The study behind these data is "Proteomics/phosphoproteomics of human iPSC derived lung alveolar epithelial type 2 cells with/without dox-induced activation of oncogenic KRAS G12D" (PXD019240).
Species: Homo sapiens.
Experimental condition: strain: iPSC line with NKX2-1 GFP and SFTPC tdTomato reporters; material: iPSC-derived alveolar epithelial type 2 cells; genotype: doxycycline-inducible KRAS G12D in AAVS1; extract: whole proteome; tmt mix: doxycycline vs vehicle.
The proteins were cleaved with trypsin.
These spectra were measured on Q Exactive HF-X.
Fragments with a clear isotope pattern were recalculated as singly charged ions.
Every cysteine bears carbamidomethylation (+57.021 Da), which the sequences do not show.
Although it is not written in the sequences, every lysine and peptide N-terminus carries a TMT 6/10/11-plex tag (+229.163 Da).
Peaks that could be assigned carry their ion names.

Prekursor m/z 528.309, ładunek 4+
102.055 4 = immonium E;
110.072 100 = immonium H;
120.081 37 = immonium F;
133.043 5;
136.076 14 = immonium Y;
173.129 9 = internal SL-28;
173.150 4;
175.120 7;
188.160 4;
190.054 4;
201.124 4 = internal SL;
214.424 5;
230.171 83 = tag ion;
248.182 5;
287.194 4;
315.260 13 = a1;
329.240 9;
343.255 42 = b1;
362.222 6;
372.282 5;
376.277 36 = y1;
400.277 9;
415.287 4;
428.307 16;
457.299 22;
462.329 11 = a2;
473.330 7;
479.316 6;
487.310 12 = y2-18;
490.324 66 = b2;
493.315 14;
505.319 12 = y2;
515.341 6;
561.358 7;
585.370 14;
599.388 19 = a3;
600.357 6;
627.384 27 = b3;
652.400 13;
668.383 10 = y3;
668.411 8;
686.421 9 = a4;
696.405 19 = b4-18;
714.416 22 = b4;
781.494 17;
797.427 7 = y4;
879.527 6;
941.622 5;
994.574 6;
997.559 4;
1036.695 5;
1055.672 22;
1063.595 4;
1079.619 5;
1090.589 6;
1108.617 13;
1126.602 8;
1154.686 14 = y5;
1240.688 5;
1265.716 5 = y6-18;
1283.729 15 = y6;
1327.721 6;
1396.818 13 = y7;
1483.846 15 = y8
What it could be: {"LFHSLEKEYEK": "confident, 99%"}
Elemental formula: C90[13C]12H159N18[15N]3O26
Calculated mass: 2109.2079 Da
Share of listed intensity explained: 67%
Backbone bonds with an ion: 10 of 10
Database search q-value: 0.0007
Source protein: Protein Hook homolog 3 (HOOK3, Q86VS8)
Taxon: Homo sapiens
Observed mass: 2109.207 Da
Order taken from the database: none